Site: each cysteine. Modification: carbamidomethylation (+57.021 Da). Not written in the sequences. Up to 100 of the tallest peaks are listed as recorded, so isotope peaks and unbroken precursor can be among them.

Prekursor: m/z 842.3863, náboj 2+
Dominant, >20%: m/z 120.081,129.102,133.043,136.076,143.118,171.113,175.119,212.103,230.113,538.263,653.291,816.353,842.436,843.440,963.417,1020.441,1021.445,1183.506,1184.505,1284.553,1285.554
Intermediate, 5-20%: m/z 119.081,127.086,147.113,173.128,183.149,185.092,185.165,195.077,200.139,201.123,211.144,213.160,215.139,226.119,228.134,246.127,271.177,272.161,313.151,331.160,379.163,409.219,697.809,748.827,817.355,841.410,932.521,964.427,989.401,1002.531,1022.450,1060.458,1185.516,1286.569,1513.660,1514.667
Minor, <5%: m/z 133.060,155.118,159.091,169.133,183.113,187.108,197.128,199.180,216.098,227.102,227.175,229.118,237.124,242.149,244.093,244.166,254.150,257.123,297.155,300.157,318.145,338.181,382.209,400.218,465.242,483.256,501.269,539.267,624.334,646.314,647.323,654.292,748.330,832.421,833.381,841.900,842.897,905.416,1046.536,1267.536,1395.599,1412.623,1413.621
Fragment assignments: 1020.441: y8; 1284.553: y10; 1183.506: y9; 230.113: int TQ; 1285.554: y10 iso1; 1021.445: y8 iso1; 136.076: immonium Y; 1184.505: y9 iso1; 816.353: y6; 171.113: b2; 143.118: a2; 538.263: y4; 175.119: y1; 120.081: immonium F; 963.417: y7; 212.103: int TQ-18; 653.291: y5; 201.123: int VT; 313.151: int TQT-18; 817.355: y6 iso1; 1185.516: y9 iso2; 964.427: y7 iso1; 331.160: int TQT; 272.161: b3; 1022.450: y8 iso2; 1513.660: y12; 1514.667: y12 iso1; 409.219: y3; 173.128: int VT-28; 697.809: y11-18(2+); 748.827: y12-17(2+); 183.113: int VT-18; 483.256: b5-18; 382.209: b4-18; 244.166: a3; 501.269: b5; 254.150: b3-18; 1267.536: y10-17; 1413.621: y11 iso1; 646.314: b6-18; 338.181: y2; 748.330: y12-18(2+); 1412.623: y11; 400.218: b4; 654.292: y5 iso1; 833.381: p-18(2+); 539.267: y4 iso1; 647.323: b6-18 iso1
Putative peptide: AVTQTYGFYDEAYR
P(correct): 0.99
Modifications: none
Molecular formula: C77H106N18O25
Monoisotopic mass: 1682.7577 Da
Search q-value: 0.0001
Protein match: Serine/threonine-protein phosphatase (GL50803_0015215, A8B748)
Taxon: Giardia intestinalis
Measured neutral mass: 1682.758 Da

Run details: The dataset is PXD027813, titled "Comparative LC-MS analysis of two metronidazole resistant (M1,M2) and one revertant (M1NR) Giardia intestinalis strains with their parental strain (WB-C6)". Species of origin: Giardia lamblia ATCC 50803. Experimental condition: material: trophozoite cells; medium: TYI-S-33; strain: WB-C6; genotype: parental, metronidazole sensitive. The protease used was trypsin. Which instrument and fragmentation? Q Exactive Plus and HCD.